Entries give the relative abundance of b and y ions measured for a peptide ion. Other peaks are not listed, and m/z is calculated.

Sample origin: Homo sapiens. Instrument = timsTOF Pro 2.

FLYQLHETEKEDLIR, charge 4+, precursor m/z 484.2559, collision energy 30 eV
	401.287 = 954 y3
	502.275 = 556 y8++
	516.314 = 567 y4
	566.796 = 780 y9++
	635.325 = 578 y10++
	645.357 = 645 y5
	691.867 = 999 y11++
	755.897 = 903 y12++
	773.452 = 786 y6
	837.428 = 690 y13++
	902.494 = 539 y7
	1003.542 = 140 y8
	1132.584 = 157 y9

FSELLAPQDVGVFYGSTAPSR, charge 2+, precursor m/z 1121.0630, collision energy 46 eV
	359.204 = 999 y3
	477.234 = 519 b4
	661.356 = 707 b6
	675.342 = 272 y7
	758.408 = 616 b7
	985.474 = 318 y9
	1084.542 = 642 y10
	1100.562 = 409 b10
	1580.770 = 616 y15

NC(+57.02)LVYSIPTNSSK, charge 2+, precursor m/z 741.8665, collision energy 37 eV
	275.081 = 244 b2
	388.165 = 265 b3
	435.220 = 317 y4
	487.233 = 481 b4
	633.320 = 999 y6
	650.297 = 250 b5
	737.329 = 306 b6
	746.404 = 155 y7
	833.436 = 367 y8
	996.500 = 520 y9
	1095.568 = 291 y10
	1208.652 = 91 y11

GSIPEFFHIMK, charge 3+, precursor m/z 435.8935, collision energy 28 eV
	278.153 = 554 y2
	476.241 = 999 y7++
	524.768 = 611 y8++
	528.296 = 554 y4
	631.309 = 540 b6
	675.365 = 525 y5
	822.433 = 658 y6
	951.476 = 450 y7

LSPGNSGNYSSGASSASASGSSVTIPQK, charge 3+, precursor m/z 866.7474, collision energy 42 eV
	275.171 = 269 y2
	372.224 = 999 y3
	469.241 = 300 b5
	485.308 = 139 y4
	502.275 = 417 y10++
	556.273 = 146 b6
	586.356 = 223 y5
	613.294 = 329 b7
	616.828 = 260 y13++
	660.344 = 395 y14++
	685.424 = 468 y6
	727.337 = 262 b8
	772.456 = 273 y7
	811.405 = 421 y18++
	859.488 = 243 y8
	890.400 = 141 b9
	916.510 = 216 y9
	977.432 = 196 b10
	1003.542 = 423 y10
	1021.985 = 309 y22++
	1064.464 = 172 b11
	1065.501 = 75 y23++
	1074.579 = 179 y11
	1121.486 = 190 b12
	1122.522 = 256 y24++
	1161.611 = 174 y12
	1192.523 = 201 b13
	1279.555 = 227 b14
	1406.712 = 220 y15
	1437.624 = 187 b16
	1595.693 = 132 b18

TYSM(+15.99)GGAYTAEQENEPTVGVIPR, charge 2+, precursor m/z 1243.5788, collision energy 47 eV
	385.256 = 749 y3
	499.186 = 851 b4
	541.346 = 890 y5
	741.462 = 585 y7
	838.515 = 788 y8
	847.329 = 671 b8
	948.377 = 999 b9
	1081.600 = 624 y10
	1148.456 = 780 b11
	1538.781 = 507 y14

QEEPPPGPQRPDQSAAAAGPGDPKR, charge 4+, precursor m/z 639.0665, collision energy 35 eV
	258.108 = 268 b2
	303.214 = 450 y2
	363.698 = 616 y7++
	387.151 = 214 b3
	400.267 = 999 y3
	484.204 = 379 b4
	572.315 = 283 y5
	607.302 = 402 b11++
	669.368 = 561 y6
	726.389 = 366 y7
	735.331 = 162 b7
	772.360 = 469 b14++
	797.408 = 301 y16++
	797.426 = 224 y8
	843.398 = 293 b16++
	861.438 = 72 y17++
	868.464 = 240 y9
	878.916 = 286 b17++
	909.964 = 345 y18++
	938.475 = 108 y19++
	939.501 = 250 y10
	942.945 = 286 b19++
	1010.538 = 415 y11
	1035.527 = 229 y21++
	1116.543 = 129 b10
	1148.575 = 330 y23++
	1225.628 = 185 y13

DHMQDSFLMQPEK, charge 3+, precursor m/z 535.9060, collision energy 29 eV
	276.155 = 701 y2
	373.199 = 340 y6++
	373.208 = 470 y3
	384.134 = 655 b3
	446.733 = 701 y7++
	501.267 = 395 y4
	512.192 = 655 b4
	627.219 = 911 b5
	632.307 = 579 y5
	714.251 = 164 b6
	745.391 = 999 y6
	861.320 = 411 b7
	892.460 = 369 y7
	974.404 = 214 b8

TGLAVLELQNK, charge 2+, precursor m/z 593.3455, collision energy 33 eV
	261.156 = 295 y2
	272.160 = 565 b3
	343.198 = 340 b4
	389.214 = 166 y3
	442.266 = 200 b5
	502.298 = 295 y4
	555.350 = 119 b6
	631.341 = 353 y5
	684.393 = 216 b7
	744.425 = 999 y6
	797.477 = 174 b8
	843.493 = 364 y7
	914.531 = 577 y8
	925.535 = 40 b9
	1027.615 = 131 y9

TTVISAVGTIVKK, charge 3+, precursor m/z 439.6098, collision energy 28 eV
	275.208 = 339 y2
	302.171 = 574 b3
	374.276 = 554 y3
	415.255 = 385 b4
	451.787 = 551 y9++
	487.360 = 232 y4
	508.329 = 620 y10++
	557.863 = 614 y11++
	588.408 = 342 y5
	645.429 = 999 y6
	729.414 = 309 b8
	744.498 = 428 y7
	815.535 = 431 y8
	902.567 = 631 y9
	1015.651 = 202 y10

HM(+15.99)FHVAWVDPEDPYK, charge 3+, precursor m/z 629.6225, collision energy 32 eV
	285.102 = 98 b2
	285.118 = 244 b4++
	310.176 = 214 y2
	334.652 = 299 b5++
	370.171 = 730 b6++
	374.679 = 219 y6++
	407.229 = 475 y3
	432.170 = 127 b3
	432.193 = 172 y7++
	463.211 = 759 b7++
	512.745 = 163 b8++
	522.256 = 342 y4
	569.229 = 709 b4
	570.258 = 554 b9++
	574.767 = 122 y9++
	610.285 = 200 y10++
	651.298 = 133 y5
	668.297 = 250 b5
	683.306 = 334 b11++
	739.334 = 471 b6
	740.819 = 192 b12++
	748.351 = 999 y6
	789.346 = 134 b13++
	801.883 = 101 y13++
	863.378 = 401 y7
	875.401 = 92 y14++
	925.414 = 232 b7
	962.447 = 152 y8
	1024.482 = 58 b8
	1139.509 = 186 b9
	1148.526 = 134 y9
	1219.563 = 88 y10

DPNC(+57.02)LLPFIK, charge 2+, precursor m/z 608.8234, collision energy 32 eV
	487.161 = 999 b4
	504.318 = 407 y4
	617.402 = 837 y5
	713.329 = 631 b6
	730.486 = 497 y6

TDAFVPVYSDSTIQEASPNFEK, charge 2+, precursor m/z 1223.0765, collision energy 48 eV
	288.119 = 999 b3
	435.187 = 798 b4
	534.256 = 590 b5
	631.309 = 578 b6
	1162.574 = 513 y10